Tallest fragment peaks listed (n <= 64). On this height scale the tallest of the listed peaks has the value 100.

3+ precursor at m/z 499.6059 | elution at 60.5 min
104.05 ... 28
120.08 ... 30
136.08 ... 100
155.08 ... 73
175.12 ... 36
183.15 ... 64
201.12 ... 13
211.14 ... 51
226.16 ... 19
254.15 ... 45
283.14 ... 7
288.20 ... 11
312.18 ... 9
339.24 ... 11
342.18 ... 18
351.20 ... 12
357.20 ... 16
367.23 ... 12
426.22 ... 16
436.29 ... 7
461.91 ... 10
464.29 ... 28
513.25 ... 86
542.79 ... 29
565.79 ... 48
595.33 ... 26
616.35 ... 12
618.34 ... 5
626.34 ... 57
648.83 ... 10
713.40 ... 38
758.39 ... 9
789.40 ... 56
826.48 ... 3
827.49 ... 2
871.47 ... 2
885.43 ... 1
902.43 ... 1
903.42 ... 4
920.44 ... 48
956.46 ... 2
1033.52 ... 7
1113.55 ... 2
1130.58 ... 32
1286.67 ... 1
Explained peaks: immonium Y 136.08 | y4+ 513.25 | PG internal 155.08 | a2+ 183.15 | y5+ 626.34 | y6+ 789.40 | b2+ 211.14 | y7+ 920.44 | y9++ 565.79 | PGV internal 254.15 | y1+ 175.12 | y9+ 1130.58 | b5+ 464.29 | immonium M 104.05 | PGVPIM internal 595.33 | PIM internal 342.18 | y3+ 426.22 | LS internal 201.12 | PGVP internal 351.20 | b4+ 367.23 | a4+ 339.24 | y12+++ 461.91 | y2+ 312.18 | a5+ 436.29 | y8+ 1033.52 | b8+ 871.47 | y9-NH3+ 1113.55 | y7-H2O+ 902.43 | y11+ 1286.67
Ranked matches:
* IPGVPIMYLSNHR, near certain
Modifications: none
Formula: C68H109N19O17S
Calculated mass: 1495.7970 Da
Precursor error: -0.7 ppm
Matched intensity: 82%
Backbone bonds with an ion: 11 of 12
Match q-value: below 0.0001
Protein: rRNA-processing protein FCF1 homolog (Fcf1, Q9CTH6)
Position in protein: 171-183
Taxon: Mus musculus
Order not shown by the fragments: G3-V4

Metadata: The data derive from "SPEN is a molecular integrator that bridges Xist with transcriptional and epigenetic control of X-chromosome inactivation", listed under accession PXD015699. Material from Mus musculus was analysed. The digestion used trypsin. MS/MS on Q Exactive HF-X, fragmentation by HCD.